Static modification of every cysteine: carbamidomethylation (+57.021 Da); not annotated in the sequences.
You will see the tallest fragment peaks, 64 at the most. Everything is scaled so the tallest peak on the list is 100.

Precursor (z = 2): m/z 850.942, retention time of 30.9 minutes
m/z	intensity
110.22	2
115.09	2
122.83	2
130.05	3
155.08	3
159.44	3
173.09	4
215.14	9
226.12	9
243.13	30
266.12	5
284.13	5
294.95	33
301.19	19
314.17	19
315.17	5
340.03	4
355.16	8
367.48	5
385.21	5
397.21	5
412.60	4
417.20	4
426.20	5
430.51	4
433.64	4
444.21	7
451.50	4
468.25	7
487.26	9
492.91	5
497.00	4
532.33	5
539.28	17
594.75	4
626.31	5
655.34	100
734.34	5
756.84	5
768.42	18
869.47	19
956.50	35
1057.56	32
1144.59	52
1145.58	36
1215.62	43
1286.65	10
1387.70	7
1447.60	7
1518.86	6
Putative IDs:
- LEATAASTSTLPAGEGPK (prob. 0.99)
PTMs: none
Chemical formula: C72H121N19O28
Theoretical neutral mass: 1699.8628 Da
Bond coverage: 12 of 17
Source protein: Syndecan-1 (SDC1, P18827)
Protein positions: 83-100
Organism: Homo sapiens
Measured neutral mass: 1699.869 Da
Stretches of unproven order: L1-E2, P12-A13, G14-E15, G16-K18
Ions assigned: internal GP (155.08); internal AT (173.09); a2 (215.14); internal PAG (226.12); b2 (243.13); y3 (301.19); b3 (314.17); internal ATAA (315.17); internal PAGE (355.16); b4-H2O (397.21); b5-H2O (468.25); y5 (487.26); b6-H2O (539.28); b7-H2O (626.31); y7 (655.34); y8 (768.42); y9 (869.47); y10 (956.50); y11 (1057.56); y12 (1144.59); y13 (1215.62); y14 (1286.65); y15 (1387.70)

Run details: The sample was sourced from Homo sapiens. Frag. method: HCD.